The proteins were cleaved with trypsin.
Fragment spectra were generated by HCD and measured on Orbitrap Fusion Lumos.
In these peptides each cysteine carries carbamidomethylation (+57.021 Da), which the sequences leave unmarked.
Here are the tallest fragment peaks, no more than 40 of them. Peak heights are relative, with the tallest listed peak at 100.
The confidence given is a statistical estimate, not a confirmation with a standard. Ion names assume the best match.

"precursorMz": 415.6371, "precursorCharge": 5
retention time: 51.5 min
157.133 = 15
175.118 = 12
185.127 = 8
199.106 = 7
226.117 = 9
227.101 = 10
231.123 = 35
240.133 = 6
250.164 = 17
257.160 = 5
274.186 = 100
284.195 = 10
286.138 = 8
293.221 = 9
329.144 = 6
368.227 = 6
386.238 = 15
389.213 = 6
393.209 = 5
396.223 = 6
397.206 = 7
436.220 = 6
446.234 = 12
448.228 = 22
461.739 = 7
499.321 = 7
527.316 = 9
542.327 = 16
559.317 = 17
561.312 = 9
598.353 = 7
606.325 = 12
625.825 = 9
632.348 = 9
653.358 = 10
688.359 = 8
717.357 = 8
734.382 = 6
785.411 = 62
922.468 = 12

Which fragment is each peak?
175.118 (y1 +R), 274.186 (y2 +V), 389.213 (y3 +D), 446.234 (y4 +G), 559.317 (y5 +I), 688.359 (y6 +E), 785.411 (y7 +P), 393.209 (y7++), 922.468 (y8 +H), 461.739 (y8++), 625.825 (y11++ +AEK), 527.316 (b5), 257.160 (y2-NH3), 396.223 (b4-H2O), 397.206 (b4-NH3), 199.106 (b4-NH3++), 499.321 (a5), 157.133 (LA-CO internal), 185.127 (LA internal), 227.101 (PE internal), 284.195 (GLL internal), 286.138 (DGL internal)

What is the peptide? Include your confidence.
LKDGLLAIAEKHPEIGDVR (confidence 0.99)